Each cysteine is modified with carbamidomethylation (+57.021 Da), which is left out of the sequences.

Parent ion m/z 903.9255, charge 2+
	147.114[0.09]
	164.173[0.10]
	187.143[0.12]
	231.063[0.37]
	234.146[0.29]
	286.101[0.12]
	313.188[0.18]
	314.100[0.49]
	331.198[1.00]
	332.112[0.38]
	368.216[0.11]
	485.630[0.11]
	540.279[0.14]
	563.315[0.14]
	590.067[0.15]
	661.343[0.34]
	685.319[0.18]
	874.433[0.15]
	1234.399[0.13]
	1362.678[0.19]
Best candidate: DDTLGGTCLNVGCIPSK
Match confidence: 0.90
Molecular formula: C73H123N21O28S2; Calculated mass: 1805.8288 Da; Mass error: +4.2 ppm; Matched intensity: 70%; Cleavages seen: 7 of 16; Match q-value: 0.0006; Residues the ladder does not order: G5-V11, G12-I14
Matched peaks:
| m/z | ion |
|---|---|
| 147.114 | y1 |
| 234.146 | y2 |
| 331.198 | y3 |
| 661.343 | y6 |
| 1362.678 | y13 |
| 231.063 | b2 |
| 332.112 | b3 |
| 313.188 | y3-H2O |
| 314.100 | b3-H2O |

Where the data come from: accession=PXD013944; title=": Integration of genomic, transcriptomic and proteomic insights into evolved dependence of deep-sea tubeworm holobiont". Recorded for this sample: organism: Paraescarpia echinospica with endosymbiont; material: trophosome; setting: deep-sea cold seep. Proteolytic enzyme: trypsin. The mass spectrometer was LTQ Orbitrap.